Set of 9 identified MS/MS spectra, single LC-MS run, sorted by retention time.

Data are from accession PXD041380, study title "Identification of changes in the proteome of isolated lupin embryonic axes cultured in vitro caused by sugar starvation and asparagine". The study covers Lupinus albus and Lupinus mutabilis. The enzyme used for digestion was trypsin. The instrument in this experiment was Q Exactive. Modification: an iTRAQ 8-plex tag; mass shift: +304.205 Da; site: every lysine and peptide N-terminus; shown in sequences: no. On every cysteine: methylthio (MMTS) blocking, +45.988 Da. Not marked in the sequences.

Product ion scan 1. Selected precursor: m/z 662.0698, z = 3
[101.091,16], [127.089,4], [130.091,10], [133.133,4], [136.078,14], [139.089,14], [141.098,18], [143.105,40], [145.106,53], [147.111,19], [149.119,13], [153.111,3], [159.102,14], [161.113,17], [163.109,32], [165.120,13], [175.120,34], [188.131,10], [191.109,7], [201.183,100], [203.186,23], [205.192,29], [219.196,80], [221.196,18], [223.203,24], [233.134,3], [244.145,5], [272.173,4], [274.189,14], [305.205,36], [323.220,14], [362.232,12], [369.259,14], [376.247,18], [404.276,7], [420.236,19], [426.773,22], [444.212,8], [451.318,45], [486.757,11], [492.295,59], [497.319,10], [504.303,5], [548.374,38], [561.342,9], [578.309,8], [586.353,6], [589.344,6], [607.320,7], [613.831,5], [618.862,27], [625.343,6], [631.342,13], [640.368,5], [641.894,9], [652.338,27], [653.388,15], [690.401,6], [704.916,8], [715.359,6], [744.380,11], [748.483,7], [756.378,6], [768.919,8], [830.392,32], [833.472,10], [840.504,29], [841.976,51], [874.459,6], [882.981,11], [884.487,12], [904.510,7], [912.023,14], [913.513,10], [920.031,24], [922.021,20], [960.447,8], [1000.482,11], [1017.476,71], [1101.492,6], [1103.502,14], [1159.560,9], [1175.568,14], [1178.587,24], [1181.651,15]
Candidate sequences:
- KQQQDSLPK (prob. 90%)
Formula: C66[13C]21H150N23[15N]3O25; Precursor mass error: -0.3 ppm; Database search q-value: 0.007; Neutral mass: 1983.188 Da
Peak identities:
b1 2+: 369.259
y1: 451.318
b3 2+: 497.319
y2: 548.374
b4 2+: 561.342
b5 2+: 618.862
y4: 748.483

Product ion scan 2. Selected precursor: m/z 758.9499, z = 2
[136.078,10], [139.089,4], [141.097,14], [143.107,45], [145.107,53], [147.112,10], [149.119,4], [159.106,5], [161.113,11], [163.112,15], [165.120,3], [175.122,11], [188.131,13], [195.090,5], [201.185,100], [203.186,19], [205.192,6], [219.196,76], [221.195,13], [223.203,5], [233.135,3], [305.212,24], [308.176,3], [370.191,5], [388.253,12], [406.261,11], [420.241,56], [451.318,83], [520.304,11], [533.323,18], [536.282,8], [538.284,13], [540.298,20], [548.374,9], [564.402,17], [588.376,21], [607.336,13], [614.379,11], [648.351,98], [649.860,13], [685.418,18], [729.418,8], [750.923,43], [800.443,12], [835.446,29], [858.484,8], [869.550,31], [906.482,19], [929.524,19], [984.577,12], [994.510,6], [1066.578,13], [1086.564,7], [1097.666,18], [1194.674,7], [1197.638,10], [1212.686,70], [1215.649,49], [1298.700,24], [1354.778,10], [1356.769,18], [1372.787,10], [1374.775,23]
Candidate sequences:
- DLDLPAHK (prob. 99%)
Formula: C54[13C]14H113N17[15N]2O19; Precursor mass error: -1.2 ppm; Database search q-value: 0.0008; Neutral mass: 1515.885 Da
Peak identities:
whole tag: 305.212
b1: 420.241
y1: 451.318
b2: 533.323
y2: 588.376
b3: 648.351
b5: 858.484
y5: 869.550
b6: 929.524
y6: 984.577
b7: 1066.578
y7: 1097.666

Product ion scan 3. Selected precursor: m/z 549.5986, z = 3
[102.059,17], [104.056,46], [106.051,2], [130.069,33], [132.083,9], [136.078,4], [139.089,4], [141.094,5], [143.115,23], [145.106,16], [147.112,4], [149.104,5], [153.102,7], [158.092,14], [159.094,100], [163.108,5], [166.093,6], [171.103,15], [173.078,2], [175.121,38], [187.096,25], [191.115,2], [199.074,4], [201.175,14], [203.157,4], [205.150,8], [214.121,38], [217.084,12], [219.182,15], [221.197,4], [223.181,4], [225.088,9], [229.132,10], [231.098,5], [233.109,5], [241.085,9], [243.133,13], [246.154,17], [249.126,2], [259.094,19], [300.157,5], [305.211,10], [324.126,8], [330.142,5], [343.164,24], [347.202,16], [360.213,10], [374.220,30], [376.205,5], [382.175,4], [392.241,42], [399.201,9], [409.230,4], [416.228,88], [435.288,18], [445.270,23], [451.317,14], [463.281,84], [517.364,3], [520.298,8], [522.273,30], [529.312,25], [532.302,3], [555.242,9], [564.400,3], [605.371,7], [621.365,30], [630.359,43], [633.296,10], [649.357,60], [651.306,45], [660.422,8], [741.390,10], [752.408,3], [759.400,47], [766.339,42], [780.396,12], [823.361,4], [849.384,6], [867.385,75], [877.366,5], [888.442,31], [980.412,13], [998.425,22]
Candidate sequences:
- SAWMTDEEFAR (prob. 99%)
Formula: C65[13C]7H107N18[15N]O23S; Precursor mass error: +1.6 ppm; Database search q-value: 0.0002; Neutral mass: 1645.774 Da
Peak identities:
immonium M: 104.056
y1-NH3: 158.092
immonium W: 159.094
y1: 175.121
y2-NH3: 229.132
int EE-CO: 231.098
y2: 246.154
int EE: 259.094
whole tag: 305.211
y3-NH3: 376.205
b1: 392.241
a2: 435.288
b2-H2O: 445.270
b2: 463.281
y4: 522.273
a3: 621.365
y5-H2O: 633.296
b3: 649.357
y5: 651.306
a4: 752.408
y6: 766.339
b4: 780.396
y7-H2O: 849.384
y7: 867.385
y8-H2O: 980.412
y8: 998.425

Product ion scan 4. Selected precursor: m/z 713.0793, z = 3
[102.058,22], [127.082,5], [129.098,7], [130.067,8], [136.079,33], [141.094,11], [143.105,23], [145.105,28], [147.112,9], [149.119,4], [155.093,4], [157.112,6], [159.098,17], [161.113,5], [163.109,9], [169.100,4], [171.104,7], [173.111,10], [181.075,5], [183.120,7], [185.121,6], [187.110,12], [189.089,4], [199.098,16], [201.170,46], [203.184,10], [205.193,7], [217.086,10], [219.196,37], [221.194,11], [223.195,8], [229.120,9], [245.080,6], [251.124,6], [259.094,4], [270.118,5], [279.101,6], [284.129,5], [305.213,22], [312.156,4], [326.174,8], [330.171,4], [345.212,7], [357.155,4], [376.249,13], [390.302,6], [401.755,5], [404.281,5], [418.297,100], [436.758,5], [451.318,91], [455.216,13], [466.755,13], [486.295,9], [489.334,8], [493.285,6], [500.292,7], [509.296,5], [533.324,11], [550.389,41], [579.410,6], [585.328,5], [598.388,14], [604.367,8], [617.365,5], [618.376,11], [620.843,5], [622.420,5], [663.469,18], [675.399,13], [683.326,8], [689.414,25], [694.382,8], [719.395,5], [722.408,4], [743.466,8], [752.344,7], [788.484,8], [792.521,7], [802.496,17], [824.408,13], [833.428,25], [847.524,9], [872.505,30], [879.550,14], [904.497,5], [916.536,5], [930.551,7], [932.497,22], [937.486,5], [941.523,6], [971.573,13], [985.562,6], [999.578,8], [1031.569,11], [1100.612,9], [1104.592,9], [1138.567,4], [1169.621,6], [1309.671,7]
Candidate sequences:
- IPLDEVESASEIVK (prob. 99%)
Formula: C81[13C]14H161N21[15N]2O31; Precursor mass error: +1.0 ppm; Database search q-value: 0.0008; Neutral mass: 2136.216 Da
Peak identities:
whole tag: 305.213
int PLD: 326.174
a1: 390.302
b1: 418.297
y1: 451.318
int PLDE: 455.216
y2: 550.389
y3: 663.469
int PLDEVE: 683.326
b4: 743.466
y4: 792.521
b5: 872.505
y5: 879.550
b6: 971.573
b7: 1100.612
b8-H2O: 1169.621

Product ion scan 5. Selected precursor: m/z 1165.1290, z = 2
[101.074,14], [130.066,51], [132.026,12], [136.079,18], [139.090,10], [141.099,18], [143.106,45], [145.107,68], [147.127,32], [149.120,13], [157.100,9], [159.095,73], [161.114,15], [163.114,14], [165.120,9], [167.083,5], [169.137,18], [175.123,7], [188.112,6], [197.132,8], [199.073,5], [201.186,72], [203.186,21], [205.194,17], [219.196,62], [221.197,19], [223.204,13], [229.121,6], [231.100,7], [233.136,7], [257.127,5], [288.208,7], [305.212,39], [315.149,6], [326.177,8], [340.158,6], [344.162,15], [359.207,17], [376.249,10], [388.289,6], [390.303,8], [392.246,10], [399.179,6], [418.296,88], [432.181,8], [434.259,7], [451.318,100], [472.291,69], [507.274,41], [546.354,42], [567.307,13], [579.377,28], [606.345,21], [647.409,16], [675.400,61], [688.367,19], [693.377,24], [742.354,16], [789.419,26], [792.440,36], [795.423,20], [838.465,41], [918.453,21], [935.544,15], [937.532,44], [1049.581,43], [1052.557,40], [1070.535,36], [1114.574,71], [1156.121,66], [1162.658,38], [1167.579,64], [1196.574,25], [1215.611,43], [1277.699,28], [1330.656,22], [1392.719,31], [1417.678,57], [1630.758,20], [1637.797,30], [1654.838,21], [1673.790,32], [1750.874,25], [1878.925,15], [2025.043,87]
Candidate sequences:
- LQEYVDDINENIQK (prob. 99%)
Formula: C88[13C]14H165N25[15N]2O34; Precursor mass error: +0.5 ppm; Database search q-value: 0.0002; Neutral mass: 2328.243 Da
Peak identities:
whole tag: 305.212
a1: 390.303
b1: 418.296
y1: 451.318
b2: 546.354
y2: 579.377
a3: 647.409
b3: 675.400
b4: 838.465
y5: 935.544
b5: 937.532
y6: 1049.581
b6: 1052.557
parent-H2O 2+: 1156.121
y7: 1162.658
b7: 1167.579
y8: 1277.699
y9: 1392.719
b11: 1637.797
y11: 1654.838
b12: 1750.874
b13: 1878.925

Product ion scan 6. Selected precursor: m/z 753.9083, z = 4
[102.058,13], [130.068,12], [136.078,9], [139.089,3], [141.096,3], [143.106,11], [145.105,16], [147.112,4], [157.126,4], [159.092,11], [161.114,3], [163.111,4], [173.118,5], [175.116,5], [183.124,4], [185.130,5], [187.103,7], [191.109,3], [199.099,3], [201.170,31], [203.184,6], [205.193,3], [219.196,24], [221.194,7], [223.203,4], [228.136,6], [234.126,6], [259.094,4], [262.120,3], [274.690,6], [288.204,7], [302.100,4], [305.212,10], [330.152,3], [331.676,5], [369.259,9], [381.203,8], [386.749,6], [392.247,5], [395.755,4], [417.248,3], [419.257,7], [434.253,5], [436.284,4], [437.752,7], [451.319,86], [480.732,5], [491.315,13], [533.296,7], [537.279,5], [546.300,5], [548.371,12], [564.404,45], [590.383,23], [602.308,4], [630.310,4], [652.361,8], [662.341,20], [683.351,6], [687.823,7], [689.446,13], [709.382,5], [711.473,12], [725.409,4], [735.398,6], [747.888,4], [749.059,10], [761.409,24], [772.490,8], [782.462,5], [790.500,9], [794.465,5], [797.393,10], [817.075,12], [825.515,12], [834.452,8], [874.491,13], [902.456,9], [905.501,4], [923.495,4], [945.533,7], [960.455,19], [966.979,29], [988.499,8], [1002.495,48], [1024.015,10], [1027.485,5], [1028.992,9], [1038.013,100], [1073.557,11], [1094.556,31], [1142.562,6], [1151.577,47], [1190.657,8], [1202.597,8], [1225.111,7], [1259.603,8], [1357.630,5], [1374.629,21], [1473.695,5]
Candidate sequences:
- NNEVLAEEISERDEAALNFLK (prob. 99%)
Formula: C117[13C]14H214N34[15N]2O44; Precursor mass error: +0.5 ppm; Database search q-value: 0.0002; Neutral mass: 3011.604 Da
Peak identities:
int LA: 185.130
int LN: 228.136
int NF-CO: 234.126
int EE: 259.094
int NF: 262.120
whole tag: 305.212
b1: 419.257
y1: 451.319
b2: 533.296
y2: 564.404
b3: 662.341
y3: 711.473
b4: 761.409
y4: 825.515
b5: 874.491
b13 2+: 902.456
y13 2+: 905.501
b6: 945.533
b14 2+: 966.979
b15 2+: 1002.495
b16 2+: 1038.013
b17 2+: 1094.556
b18-H2O 2+: 1142.562
b18 2+: 1151.577
b19 2+: 1225.111

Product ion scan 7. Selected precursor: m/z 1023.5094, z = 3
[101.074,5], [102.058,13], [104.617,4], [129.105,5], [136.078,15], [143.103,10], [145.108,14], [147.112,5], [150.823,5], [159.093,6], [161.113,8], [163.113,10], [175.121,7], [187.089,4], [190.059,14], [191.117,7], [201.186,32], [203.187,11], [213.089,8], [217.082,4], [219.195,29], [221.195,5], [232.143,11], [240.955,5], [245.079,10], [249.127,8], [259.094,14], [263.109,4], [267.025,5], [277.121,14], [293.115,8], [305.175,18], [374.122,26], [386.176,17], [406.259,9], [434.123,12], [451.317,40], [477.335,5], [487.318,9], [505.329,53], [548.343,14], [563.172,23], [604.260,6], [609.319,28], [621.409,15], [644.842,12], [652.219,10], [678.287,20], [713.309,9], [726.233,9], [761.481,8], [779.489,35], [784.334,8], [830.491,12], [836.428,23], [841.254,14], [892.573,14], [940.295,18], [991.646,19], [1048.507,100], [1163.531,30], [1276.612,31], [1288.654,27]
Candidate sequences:
- TVPLDGSNEAFEEVLDPDFGESAIGR (prob. 90%)
Formula: C127[13C]7H206N33[15N]O48; Precursor mass error: +4.4 ppm; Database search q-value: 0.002; Neutral mass: 3067.506 Da
Peak identities:
y1: 175.121
y2: 232.143
b1: 406.259
a2: 477.335
b2-H2O: 487.318
b2: 505.329
b5: 830.491
y8: 836.428
y10: 1048.507
y11: 1163.531
y12: 1276.612
b10: 1288.654

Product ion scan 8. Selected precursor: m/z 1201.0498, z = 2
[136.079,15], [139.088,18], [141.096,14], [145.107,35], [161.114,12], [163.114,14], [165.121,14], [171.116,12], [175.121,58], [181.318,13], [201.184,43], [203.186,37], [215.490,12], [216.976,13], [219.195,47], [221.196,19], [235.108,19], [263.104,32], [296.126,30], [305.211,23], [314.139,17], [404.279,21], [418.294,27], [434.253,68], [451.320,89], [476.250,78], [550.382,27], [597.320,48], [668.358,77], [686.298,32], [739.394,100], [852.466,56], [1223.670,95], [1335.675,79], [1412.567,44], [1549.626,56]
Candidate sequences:
- EYAALHDCVEEISDSVDR (prob. 90%)
Formula: C93[13C]7H157N26[15N]O37S2; Precursor mass error: -1.2 ppm; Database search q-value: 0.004; Neutral mass: 2400.085 Da
Peak identities:
immonium Y: 136.079
y1: 175.121
int YA: 235.108
whole tag: 305.211
b1: 434.253
y4: 476.250
b2: 597.320
b3: 668.358
b4: 739.394
b5: 852.466
y12: 1412.567
y13: 1549.626

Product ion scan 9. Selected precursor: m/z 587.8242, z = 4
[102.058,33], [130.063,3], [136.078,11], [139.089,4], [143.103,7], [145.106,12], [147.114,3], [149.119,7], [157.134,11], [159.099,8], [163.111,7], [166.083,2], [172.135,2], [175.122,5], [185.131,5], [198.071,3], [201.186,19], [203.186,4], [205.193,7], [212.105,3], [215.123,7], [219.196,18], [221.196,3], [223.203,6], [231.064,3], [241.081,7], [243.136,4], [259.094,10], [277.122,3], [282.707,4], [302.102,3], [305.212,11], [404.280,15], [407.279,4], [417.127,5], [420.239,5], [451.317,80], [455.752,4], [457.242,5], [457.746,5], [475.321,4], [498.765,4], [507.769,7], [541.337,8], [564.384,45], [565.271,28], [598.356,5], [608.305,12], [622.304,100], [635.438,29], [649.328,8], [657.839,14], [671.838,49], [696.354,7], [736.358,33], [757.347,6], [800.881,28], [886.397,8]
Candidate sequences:
- VHGWETDNVEEIAIK (prob. 90%)
- VHGWETDNVEEIALK (prob. 10%)
Formula: C91[13C]14H166N26[15N]2O32; Precursor mass error: +1.9 ppm; Neutral mass: 2347.268 Da
Peak identities, assuming the first:
int EE-H2O: 241.081
int EI: 243.136
int EE: 259.094
y2 2+: 282.707
whole tag: 305.212
b1: 404.280
y1: 451.317
b5 2+: 457.242
b5 2+ iso1: 457.746
b6-H2O 2+: 498.765
b6 2+: 507.769
b2: 541.337
b3: 598.356
b8 2+: 622.304
y3: 635.438
b9 2+: 671.838
b10 2+: 736.358
b11 2+: 800.881